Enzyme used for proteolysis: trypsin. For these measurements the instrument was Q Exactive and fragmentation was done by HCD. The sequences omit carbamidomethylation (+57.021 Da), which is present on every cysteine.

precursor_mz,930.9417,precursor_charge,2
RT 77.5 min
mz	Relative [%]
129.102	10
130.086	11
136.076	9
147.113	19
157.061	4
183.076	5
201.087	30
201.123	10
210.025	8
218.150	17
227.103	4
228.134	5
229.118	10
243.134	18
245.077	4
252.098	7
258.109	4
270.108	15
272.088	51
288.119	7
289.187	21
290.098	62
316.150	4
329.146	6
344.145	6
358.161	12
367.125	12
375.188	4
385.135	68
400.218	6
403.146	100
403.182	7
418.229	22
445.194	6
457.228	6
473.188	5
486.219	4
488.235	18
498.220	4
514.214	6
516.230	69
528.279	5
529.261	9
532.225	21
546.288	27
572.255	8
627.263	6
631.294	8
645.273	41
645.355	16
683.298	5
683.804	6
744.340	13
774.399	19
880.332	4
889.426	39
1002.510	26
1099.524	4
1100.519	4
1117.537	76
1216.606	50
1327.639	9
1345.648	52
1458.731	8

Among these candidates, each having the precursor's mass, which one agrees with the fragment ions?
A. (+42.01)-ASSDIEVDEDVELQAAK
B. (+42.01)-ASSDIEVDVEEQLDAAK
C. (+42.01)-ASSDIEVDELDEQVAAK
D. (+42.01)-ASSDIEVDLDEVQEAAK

Option: D; peptide: (+42.01)-ASSDIEVDLDEVQEAAK.

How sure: 0.99
Assignments: 147.113 (y1 +K); 218.150 (y2 +A); 289.187 (y3 +A); 418.229 (y4 +E); 546.288 (y5 +Q); 645.355 (y6 +V); 774.399 (y7 +E); 889.426 (y8 +D); 1002.510 (y9 +L); 1117.537 (y10 +D); 1216.606 (y11 +V); 1345.648 (y12 +E); 1458.731 (y13 +I); 201.087 (b2 +(+42.01)-AS); 288.119 (b3 +S); 403.146 (b4 +D); 516.230 (b5 +I); 645.273 (b6 +E); 744.340 (b7 +V); 129.102 (y1-H2O); 130.086 (y1-NH3); 201.123 (y2-NH3); 400.218 (y4-H2O); 528.279 (y5-H2O); 529.261 (y5-NH3); 1099.524 (y10-H2O); 1100.519 (y10-NH3); 1327.639 (y12-H2O); 183.076 (b2-H2O); 270.108 (b3-H2O); 385.135 (b4-H2O); 498.220 (b5-H2O); 627.263 (b6-H2O); 488.235 (a5); 228.134 (int. VQ); 229.118 (int. DI); 243.134 (int. IE); 245.077 (int. DE); 258.109 (int. QE); 272.088 (int. SSD-H2O); 290.098 (int. SSD); 316.150 (int. SDI); 329.146 (int. QEA); 344.145 (int. EVD); 358.161 (int. DIE); 403.182 (int. SSDI); 445.194 (int. SDIE); 457.228 (int. DIEV); 473.188 (int. DLDE); 486.219 (int. EVQE)